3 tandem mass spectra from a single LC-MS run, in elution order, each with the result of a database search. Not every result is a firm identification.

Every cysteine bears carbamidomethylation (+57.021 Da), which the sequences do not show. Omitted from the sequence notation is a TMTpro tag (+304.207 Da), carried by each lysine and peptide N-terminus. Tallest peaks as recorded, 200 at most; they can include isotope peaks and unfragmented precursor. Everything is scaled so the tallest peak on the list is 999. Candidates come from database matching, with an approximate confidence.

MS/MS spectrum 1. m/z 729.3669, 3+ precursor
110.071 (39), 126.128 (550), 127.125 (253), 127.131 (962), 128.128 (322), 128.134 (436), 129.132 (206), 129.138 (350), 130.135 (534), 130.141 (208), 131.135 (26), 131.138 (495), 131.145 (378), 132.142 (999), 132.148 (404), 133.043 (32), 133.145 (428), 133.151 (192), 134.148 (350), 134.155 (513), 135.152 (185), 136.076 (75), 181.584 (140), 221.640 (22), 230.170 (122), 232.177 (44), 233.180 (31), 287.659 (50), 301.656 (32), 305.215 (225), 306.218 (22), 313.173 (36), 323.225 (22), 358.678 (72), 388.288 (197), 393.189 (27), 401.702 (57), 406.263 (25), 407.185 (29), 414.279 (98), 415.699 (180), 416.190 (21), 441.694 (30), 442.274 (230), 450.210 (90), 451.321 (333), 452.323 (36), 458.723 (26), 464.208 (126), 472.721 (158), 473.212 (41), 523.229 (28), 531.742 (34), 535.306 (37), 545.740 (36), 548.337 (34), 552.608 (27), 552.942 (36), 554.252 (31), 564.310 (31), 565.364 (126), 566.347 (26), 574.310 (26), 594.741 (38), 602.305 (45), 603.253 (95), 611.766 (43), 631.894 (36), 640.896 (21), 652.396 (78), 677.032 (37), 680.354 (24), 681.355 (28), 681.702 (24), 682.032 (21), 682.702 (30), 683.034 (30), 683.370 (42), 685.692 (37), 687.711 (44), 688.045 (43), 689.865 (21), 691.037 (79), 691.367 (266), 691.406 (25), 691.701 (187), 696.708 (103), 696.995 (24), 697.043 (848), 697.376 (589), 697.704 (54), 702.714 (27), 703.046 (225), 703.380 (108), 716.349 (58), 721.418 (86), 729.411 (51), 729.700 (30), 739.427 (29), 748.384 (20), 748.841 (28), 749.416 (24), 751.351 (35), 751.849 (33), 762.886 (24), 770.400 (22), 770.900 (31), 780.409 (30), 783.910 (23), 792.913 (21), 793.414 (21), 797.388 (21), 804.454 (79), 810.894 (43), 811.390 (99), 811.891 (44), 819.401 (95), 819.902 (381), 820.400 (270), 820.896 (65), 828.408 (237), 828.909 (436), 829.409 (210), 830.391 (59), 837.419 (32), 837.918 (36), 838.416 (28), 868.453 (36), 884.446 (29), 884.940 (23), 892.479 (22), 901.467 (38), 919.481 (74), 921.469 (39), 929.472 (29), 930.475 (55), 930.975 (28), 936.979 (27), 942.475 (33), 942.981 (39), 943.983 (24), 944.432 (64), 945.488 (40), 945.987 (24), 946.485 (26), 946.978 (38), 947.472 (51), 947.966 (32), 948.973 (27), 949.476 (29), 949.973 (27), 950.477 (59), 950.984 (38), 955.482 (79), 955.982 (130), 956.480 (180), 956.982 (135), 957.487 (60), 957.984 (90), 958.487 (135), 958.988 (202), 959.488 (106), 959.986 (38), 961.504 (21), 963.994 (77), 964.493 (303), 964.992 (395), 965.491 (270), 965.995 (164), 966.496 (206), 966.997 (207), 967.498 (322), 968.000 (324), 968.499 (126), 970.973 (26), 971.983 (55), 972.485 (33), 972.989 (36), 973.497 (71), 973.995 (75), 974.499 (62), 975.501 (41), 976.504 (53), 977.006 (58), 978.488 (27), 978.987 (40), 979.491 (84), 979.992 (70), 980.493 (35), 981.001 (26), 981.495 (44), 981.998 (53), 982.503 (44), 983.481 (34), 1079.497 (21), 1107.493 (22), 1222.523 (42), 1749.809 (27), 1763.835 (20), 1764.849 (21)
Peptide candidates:
* TERS[Phospho]NSQNRYDK, possible, 60%
* TERSNS[Phospho]QNRYDK, unlikely, 20%
* T[Phospho]ERSNSQNRYDK, unlikely, 5%
Too few site-determining ions to place the modification firmly.
Labelled peaks, assuming the first:
  451.32 y1
  566.35 y2
  564.31 y6^2
  406.26 b1
  535.31 b2
  691.41 b3
  548.34 y2-H2O
  1763.84 y11-NH3
  961.50 b6-H3PO4
  602.31 b8-H3PO4^2
  680.35 b9-H3PO4^2
  819.40 b11-H3PO4^2
  696.71 prec-H3PO4^3
  136.08 Imm-Y
  305.22 intact tag
  126.13 tag reporter
  127.13 tag reporter
  127.13 tag reporter
  128.13 tag reporter
  128.13 tag reporter
  129.13 tag reporter
  129.14 tag reporter
  130.14 tag reporter
  130.14 tag reporter
  131.14 tag reporter
  131.14 tag reporter
  131.15 tag reporter
  132.14 tag reporter
  132.15 tag reporter
  133.15 tag reporter
  133.15 tag reporter
  134.15 tag reporter
  134.16 tag reporter
  135.15 tag reporter
  306.22 intact tag isotope
  452.32 y1 isotope
  1764.85 y11-NH3 isotope

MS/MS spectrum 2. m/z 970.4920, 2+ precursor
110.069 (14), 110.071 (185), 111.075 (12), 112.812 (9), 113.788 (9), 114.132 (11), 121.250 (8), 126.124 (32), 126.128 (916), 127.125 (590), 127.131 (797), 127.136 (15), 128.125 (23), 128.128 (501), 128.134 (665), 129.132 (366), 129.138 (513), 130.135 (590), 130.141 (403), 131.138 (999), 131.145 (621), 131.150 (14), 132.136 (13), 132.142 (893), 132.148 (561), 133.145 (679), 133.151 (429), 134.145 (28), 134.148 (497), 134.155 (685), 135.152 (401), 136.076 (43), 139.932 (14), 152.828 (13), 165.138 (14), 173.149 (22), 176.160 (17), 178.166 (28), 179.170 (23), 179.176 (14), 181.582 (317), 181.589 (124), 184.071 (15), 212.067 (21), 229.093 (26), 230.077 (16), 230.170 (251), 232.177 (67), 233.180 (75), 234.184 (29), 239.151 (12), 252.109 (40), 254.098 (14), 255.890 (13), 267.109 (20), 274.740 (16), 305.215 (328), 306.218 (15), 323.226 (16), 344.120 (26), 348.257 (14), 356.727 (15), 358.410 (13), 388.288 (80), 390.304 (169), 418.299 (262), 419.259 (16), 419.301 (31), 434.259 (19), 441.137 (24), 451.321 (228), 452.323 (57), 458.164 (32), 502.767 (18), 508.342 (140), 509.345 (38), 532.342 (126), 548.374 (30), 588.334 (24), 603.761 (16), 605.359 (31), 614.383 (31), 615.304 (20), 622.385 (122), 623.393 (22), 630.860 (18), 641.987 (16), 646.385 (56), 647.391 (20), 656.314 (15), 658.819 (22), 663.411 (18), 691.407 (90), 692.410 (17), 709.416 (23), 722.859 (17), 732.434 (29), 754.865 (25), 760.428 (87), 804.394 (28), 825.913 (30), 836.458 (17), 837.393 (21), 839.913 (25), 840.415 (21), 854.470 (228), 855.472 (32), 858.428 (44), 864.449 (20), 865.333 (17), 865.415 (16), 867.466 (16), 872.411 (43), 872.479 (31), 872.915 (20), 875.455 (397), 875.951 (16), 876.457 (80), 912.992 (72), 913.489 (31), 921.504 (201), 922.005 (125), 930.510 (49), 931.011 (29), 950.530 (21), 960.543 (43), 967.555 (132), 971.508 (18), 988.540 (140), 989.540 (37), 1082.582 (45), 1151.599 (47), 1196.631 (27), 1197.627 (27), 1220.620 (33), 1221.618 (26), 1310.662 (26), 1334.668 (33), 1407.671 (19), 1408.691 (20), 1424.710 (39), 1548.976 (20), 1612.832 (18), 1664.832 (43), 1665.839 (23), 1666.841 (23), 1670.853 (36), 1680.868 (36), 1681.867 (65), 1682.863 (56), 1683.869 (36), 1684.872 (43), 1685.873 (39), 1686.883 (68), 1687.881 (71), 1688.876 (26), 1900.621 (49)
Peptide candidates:
* INNNDIYS[Phospho]NGK, confident, 99%
Labelled peaks:
  451.32 y1
  508.34 y2
  622.39 y3
  418.30 b1
  532.34 b2
  646.39 b3
  760.43 b4
  875.46 b5
  988.54 b6
  1151.60 b7
  605.36 y3-NH3
  691.41 y4-H3PO4
  854.47 y5-H3PO4
  967.56 y6-H3PO4
  1082.58 y7-H3PO4
  1196.63 y8-H3PO4
  1310.66 y9-H3PO4
  1424.71 y10-H3PO4
  858.43 b5-NH3
  1220.62 b8-H3PO4
  1334.67 b9-H3PO4
  390.30 a1
  732.43 a4
  960.54 a6
  921.50 prec-H3PO4^2
  229.09 NN internal
  230.08 ND internal
  344.12 NND internal
  458.16 NNND internal
  136.08 Imm-Y
  305.22 intact tag
  126.12 tag reporter
  126.13 tag reporter
  127.13 tag reporter
  127.13 tag reporter
  127.14 tag reporter
  128.13 tag reporter
  128.13 tag reporter
  128.13 tag reporter
  129.13 tag reporter
  129.14 tag reporter
  130.14 tag reporter
  130.14 tag reporter
  131.14 tag reporter
  131.15 tag reporter
  131.15 tag reporter
  132.14 tag reporter
  132.14 tag reporter
  132.15 tag reporter
  133.15 tag reporter
  133.15 tag reporter
  134.15 tag reporter
  134.15 tag reporter
  134.16 tag reporter
  135.15 tag reporter
  306.22 intact tag isotope
  419.30 b1 isotope
  452.32 y1 isotope
  509.35 y2 isotope
  623.39 y3 isotope
  647.39 b3 isotope
  692.41 y4-H3PO4 isotope
  855.47 y5-H3PO4 isotope
  876.46 b5 isotope
  922.01 prec-H3PO4^2 isotope
  989.54 b6 isotope
  1197.63 y8-H3PO4 isotope
  1221.62 b8-H3PO4 isotope

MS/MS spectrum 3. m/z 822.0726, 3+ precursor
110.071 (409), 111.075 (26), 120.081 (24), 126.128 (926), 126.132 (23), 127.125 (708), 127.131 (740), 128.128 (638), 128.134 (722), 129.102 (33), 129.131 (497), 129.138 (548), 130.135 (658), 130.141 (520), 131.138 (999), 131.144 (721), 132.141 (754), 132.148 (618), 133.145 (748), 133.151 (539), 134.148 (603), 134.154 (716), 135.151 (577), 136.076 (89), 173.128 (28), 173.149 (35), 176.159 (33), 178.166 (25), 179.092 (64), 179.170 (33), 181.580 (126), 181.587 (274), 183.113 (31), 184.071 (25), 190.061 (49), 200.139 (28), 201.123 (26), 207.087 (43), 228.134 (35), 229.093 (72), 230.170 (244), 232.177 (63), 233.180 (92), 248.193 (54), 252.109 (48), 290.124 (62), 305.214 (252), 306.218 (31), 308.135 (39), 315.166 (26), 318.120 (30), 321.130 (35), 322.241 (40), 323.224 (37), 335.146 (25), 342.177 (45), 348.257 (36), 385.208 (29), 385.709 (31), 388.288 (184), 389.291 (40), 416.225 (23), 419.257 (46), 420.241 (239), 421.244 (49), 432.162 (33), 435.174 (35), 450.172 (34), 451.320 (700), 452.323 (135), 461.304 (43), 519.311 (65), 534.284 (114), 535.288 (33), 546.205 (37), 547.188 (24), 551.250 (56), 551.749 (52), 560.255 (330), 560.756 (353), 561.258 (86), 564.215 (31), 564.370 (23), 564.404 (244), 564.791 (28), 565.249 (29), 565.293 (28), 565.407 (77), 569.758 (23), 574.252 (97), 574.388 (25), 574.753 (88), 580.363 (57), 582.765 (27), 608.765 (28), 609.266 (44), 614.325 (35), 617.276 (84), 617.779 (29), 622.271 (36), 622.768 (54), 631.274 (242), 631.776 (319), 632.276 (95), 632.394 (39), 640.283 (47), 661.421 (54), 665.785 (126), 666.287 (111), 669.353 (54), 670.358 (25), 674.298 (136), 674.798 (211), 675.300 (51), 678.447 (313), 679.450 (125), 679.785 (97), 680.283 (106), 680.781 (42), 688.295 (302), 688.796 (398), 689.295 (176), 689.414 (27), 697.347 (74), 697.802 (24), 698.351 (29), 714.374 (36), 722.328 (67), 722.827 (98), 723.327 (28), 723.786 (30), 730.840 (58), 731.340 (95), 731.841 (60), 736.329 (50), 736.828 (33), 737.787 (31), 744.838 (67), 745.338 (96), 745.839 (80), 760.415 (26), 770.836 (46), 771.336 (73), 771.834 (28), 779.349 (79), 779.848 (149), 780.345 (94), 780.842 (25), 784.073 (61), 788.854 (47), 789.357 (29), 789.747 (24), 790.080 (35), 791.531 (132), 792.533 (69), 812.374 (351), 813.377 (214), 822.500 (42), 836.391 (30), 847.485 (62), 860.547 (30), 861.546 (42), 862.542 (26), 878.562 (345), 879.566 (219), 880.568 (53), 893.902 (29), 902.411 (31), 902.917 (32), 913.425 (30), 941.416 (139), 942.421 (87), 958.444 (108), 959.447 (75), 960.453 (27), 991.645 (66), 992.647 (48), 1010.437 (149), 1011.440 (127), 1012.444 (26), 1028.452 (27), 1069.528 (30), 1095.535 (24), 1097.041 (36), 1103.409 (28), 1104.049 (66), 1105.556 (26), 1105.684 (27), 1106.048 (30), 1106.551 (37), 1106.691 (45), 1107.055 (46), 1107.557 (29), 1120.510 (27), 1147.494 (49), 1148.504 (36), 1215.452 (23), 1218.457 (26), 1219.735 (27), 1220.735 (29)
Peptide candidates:
* DNYDES[Phospho]HNNISLNLK, confident, 99%
Labelled peaks:
  451.32 y1
  564.40 y2
  678.45 y3
  791.53 y4
  878.56 y5
  991.65 y6
  1105.68 y7
  1219.74 y8
  420.24 b1
  534.28 b2
  697.35 b3
  812.37 b4
  941.42 b5
  661.42 y3-NH3
  860.55 y5-H2O
  1010.44 b6-H3PO4
  1147.49 b7-H3PO4
  574.25 b7-H3PO4^2
  631.27 b8-H3PO4^2
  688.30 b9-H3PO4^2
  744.84 b10-H3PO4^2
  669.35 a3
  913.43 a5
  173.13 IS-CO internal
  183.11 IS-H2O internal
  200.14 NI-CO internal
  201.12 IS internal
  228.13 NI internal
  229.09 NN internal
  252.11 HN internal
  315.17 NIS internal
  342.18 NNI internal
  110.07 Imm-H
  136.08 Imm-Y
  305.21 intact tag
  126.13 tag reporter
  126.13 tag reporter
  127.13 tag reporter
  127.13 tag reporter
  128.13 tag reporter
  128.13 tag reporter
  129.13 tag reporter
  129.14 tag reporter
  130.14 tag reporter
  130.14 tag reporter
  131.14 tag reporter
  131.14 tag reporter
  132.14 tag reporter
  132.15 tag reporter
  133.15 tag reporter
  133.15 tag reporter
  134.15 tag reporter
  134.15 tag reporter
  135.15 tag reporter
  111.08 Imm-H isotope
  306.22 intact tag isotope
  421.24 b1 isotope
  452.32 y1 isotope
  535.29 b2 isotope
  574.75 b7-H3PO4^2 isotope
  631.78 b8-H3PO4^2 isotope
  632.28 b8-H3PO4^2 2nd isotope
  670.36 a3 isotope
  679.45 y3 isotope
  688.80 b9-H3PO4^2 isotope
  689.30 b9-H3PO4^2 2nd isotope
  698.35 b3 isotope
  745.34 b10-H3PO4^2 isotope
  745.84 b10-H3PO4^2 2nd isotope
  792.53 y4 isotope
  813.38 b4 isotope
  879.57 y5 isotope
  880.57 y5 2nd isotope
  942.42 b5 isotope
  992.65 y6 isotope
  1011.44 b6-H3PO4 isotope
  1012.44 b6-H3PO4 2nd isotope
  1148.50 b7-H3PO4 isotope
  1220.74 y8 isotope

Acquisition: Sampled organism(s): Plasmodium falciparum 3D7. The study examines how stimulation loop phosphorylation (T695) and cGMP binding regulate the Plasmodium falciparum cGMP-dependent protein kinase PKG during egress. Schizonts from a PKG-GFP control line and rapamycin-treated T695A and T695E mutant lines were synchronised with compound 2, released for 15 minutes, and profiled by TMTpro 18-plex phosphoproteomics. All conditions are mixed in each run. The sample: strain: 3D7; material: schizonts; treatment: compound 2 for 2 h then washout for 15 min; extract: phosphopeptides (SMOAC TiO2 and Fe-NTA), high pH reversed-phase fraction; tmt mix: PKG-GFP control, pkg T695A and pkg T695E lines (rapamycin treated), 3 biological x 2 technical replicates; fraction: 4. Cleavage enzyme: trypsin. MS instrument: Orbitrap Eclipse | fragmentation: HCD.